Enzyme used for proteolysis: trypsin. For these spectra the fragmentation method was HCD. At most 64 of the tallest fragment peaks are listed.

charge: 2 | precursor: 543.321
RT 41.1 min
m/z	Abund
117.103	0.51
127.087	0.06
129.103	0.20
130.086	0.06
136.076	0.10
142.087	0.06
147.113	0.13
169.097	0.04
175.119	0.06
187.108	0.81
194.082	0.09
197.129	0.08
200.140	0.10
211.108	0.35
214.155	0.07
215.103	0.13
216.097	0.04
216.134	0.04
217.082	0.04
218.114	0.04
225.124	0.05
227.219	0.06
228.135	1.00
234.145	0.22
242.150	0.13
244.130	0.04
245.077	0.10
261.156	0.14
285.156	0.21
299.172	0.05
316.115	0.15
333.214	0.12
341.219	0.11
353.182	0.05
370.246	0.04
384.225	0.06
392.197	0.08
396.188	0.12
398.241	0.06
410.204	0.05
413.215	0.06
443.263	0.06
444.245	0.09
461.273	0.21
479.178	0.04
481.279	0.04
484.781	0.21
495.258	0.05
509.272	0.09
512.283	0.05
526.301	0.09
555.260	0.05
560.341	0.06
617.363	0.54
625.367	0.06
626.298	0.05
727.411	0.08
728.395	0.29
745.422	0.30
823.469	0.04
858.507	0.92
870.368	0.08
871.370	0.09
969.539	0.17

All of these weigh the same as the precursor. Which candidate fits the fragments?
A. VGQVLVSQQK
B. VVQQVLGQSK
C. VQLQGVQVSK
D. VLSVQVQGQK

VQLQGVQVSK, candidate C. The matched b and y ions number 3 for A, 3 for B, 12 for C and 1 for D.

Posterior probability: 99%
Matched peaks: 129.103 -> y1-H2O+, 130.086 -> y1-NH3+, 147.113 -> y1+, 169.097 -> int. VS-H2O, 187.108 -> int. VS, 200.140 -> a2+, 211.108 -> b2-NH3+, 214.155 -> int. QL-CO, 216.134 -> y2-H2O+, 228.135 -> b2+, 234.145 -> y2+, 242.150 -> int. QL, 285.156 -> int. QGV, 299.172 -> int. LQG, 333.214 -> y3+, 341.219 -> b3+, 384.225 -> int. GVQV, 398.241 -> int. LQGV, 413.215 -> int. QGVQ, 443.263 -> y4-H2O+, 444.245 -> y4-NH3+, 461.273 -> y4+, 484.781 -> y9-H2O++, 509.272 -> b5-NH3+, 526.301 -> b5+, 560.341 -> y5+, 617.363 -> y6+, 625.367 -> b6+, 727.411 -> y7-H2O+, 728.395 -> y7-NH3+, 745.422 -> y7+, 858.507 -> y8+, 969.539 -> y9-NH3+
Likely co-fragmented peptide: DVDEAYMNK (2+), giving 215.103 -> b2+, 261.156 -> y2+, 392.197 -> y3+, 555.260 -> y4+, 626.298 -> y5+, 870.368 -> y7+